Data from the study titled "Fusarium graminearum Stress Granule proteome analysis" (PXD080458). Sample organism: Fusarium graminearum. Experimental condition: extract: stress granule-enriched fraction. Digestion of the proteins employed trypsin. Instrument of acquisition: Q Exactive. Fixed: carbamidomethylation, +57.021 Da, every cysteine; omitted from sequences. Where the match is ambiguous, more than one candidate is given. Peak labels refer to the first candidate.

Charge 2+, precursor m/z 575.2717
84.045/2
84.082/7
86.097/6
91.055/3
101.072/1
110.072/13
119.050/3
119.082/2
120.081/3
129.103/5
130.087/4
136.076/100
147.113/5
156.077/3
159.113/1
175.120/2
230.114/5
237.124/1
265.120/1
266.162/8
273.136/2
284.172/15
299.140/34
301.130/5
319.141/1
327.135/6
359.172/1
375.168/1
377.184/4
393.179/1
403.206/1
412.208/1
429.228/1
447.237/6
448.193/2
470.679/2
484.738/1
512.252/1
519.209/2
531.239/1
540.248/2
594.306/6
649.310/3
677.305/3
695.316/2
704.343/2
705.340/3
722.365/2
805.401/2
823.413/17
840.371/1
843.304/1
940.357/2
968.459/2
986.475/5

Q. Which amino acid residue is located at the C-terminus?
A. Lysine, symbol K.

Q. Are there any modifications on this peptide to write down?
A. No reportable modification.

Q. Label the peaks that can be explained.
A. 147.113: y1, 284.172: y2, 447.237: y3, 594.306: y4, 722.365: y5, 823.413: y6, 412.208: y6++, 986.475: y7, 327.135: b2, 129.103: y1-H2O, 130.087: y1-NH3, 266.162: y2-H2O, 429.228: y3-H2O, 705.340: y5-NH3, 805.401: y6-H2O, 403.206: y6-H2O++, 968.459: y7-H2O, 484.738: y7-H2O++, 299.140: a2, 230.114: TQ internal, 237.124: YT-CO internal, 265.120: YT internal, 273.136: YH-CO internal, 301.130: YH internal, 359.172: TQF-H2O internal, 375.168: YTQ-H2O internal, 377.184: TQF internal, 393.179: YTQ internal, 540.248: YTQF internal, 84.045: immonium Q-NH3, 84.082: immonium K-NH3, 101.072: immonium Q, 110.072: immonium H, 120.081: immonium F, 136.076: immonium Y

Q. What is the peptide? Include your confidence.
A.
  YYTQFYHK (99%)